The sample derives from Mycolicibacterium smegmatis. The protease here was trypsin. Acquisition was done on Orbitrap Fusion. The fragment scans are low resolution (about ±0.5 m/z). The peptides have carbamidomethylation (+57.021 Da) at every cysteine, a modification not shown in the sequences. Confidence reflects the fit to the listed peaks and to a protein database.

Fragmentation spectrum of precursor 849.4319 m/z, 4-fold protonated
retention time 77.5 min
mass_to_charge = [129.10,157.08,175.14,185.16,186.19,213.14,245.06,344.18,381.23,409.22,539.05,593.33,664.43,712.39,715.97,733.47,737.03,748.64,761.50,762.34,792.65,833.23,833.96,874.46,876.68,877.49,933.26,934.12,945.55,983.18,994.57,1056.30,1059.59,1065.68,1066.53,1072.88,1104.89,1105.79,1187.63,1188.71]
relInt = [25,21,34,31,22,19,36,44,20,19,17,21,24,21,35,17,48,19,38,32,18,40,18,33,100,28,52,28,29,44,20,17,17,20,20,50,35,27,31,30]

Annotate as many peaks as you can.
y17++ at 876.68 | y18++ at 933.26 | y21+++ at 737.03 | y16++ at 833.23 | b8 at 761.50 | y21++ at 1104.89 | y1 at 175.14 | b9 at 874.46 | b12 at 1187.63 | b10 at 945.55 | y6 at 664.43 | y5 at 593.33 | y13++ at 712.39 | y1-H2O at 157.08 | y10 at 1065.68 | b8++ or a4 at 381.23 | y9 at 994.57 | b4 at 409.22 | y7 at 792.65 | y20++ at 1056.30 | a8 at 733.47 | b11 at 1059.59

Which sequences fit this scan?
VDGHPVGVIANQPM(ox)VLSGAIDNEASDKAASFIR
Probability correct: 99%
Other possibilities: none

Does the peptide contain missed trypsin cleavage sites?
1 missed, following K27.

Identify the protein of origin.
Propionyl-CoA carboxylase beta chain (MSMEG_6391, A0R616), residues 315 to 347.